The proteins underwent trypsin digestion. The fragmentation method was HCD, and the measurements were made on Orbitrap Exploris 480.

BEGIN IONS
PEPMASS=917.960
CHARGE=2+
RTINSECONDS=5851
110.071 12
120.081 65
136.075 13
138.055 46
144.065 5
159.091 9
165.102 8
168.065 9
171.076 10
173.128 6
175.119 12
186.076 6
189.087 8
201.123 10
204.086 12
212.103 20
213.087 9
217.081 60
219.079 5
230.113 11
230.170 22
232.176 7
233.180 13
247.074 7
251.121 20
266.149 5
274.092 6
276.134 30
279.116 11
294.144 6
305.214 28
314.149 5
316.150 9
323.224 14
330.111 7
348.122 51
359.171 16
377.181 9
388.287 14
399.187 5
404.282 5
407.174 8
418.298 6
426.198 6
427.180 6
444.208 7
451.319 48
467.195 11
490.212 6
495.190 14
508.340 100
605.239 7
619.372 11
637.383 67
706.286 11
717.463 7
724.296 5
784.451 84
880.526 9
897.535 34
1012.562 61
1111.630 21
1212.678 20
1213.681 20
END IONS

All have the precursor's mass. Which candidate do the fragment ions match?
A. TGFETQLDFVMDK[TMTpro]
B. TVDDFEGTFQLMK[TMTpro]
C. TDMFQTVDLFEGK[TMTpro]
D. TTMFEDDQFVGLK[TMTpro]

C fits best. Ion types: b and y; matched: 1 for A, 3 for B, 12 for C and 1 for D.

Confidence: firm
Fragment matches: [(508.34, "y2"), (784.45, "y4"), (637.38, "y3"), (120.08, "F immonium"), (1012.56, "y6"), (217.08, "b2"), (348.12, "b3"), (451.32, "y1"), (897.54, "y5"), (276.13, "internal-FQ"), (305.21, "tag ion"), (1111.63, "y7"), (1213.68, "y8 M+1"), (1212.68, "y8"), (251.12, "internal-MF-CO"), (212.10, "internal-QT-H2O"), (359.17, "internal-FQT-H2O"), (495.19, "b4"), (279.12, "internal-MF"), (230.11, "internal-QT"), (467.20, "a4"), (706.29, "b6-H2O"), (619.37, "y3-H2O"), (201.12, "internal-TV"), (316.15, "internal-TVD"), (377.18, "internal-FQT"), (407.17, "internal-MFQ"), (189.09, "a2"), (330.11, "b3-H2O"), (605.24, "b5-H2O"), (247.07, "internal-DM"), (444.21, "internal-QTVD"), (173.13, "internal-TV-CO"), (724.30, "b6"), (219.08, "internal-DM-CO")]